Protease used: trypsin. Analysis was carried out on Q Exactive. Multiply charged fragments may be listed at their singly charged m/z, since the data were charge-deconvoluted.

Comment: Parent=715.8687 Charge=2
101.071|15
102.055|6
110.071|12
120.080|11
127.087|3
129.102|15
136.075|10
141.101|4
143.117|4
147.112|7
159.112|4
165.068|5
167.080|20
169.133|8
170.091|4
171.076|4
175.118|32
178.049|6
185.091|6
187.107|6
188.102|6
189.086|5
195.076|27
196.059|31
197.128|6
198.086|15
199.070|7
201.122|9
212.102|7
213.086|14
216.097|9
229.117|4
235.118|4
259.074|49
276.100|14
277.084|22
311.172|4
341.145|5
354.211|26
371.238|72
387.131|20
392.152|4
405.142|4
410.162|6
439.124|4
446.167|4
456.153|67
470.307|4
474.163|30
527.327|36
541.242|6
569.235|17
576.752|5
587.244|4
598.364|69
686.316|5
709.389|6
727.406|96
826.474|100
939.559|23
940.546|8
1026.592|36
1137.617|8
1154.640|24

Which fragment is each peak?
175.118: y1 +R; 371.238: y3 +PV; 470.307: y4 +V; 527.327: y5 +G; 598.364: y6 +A; 727.406: y7 +E; 826.474: y8 +V; 939.559: y9 +L; 1026.592: y10 +S; 1154.640: y11 +Q; 277.084: b2 +EM(ox); 405.142: b3 +Q; 354.211: y3-NH3; 709.389: y7-H2O; 1137.617: y11-NH3; 213.086: b2-CH4SO; 259.074: b2-H2O; 341.145: b3-CH4SO; 387.131: b3-H2O; 474.163: b4-H2O; 587.244: b5-H2O; 686.316: b6-H2O; 102.055: a1; 169.133: int. VP-CO; 188.102: int. QS-CO; 197.128: int. VP; 198.086: int. QS-H2O; 201.122: int. SL; 216.097: int. QS; 229.117: int. VE; 276.100: int. M(ox)Q; 101.071: Imm-Q

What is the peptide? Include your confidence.
EM(ox)QSLVEAGVPVR
P(correct): 99%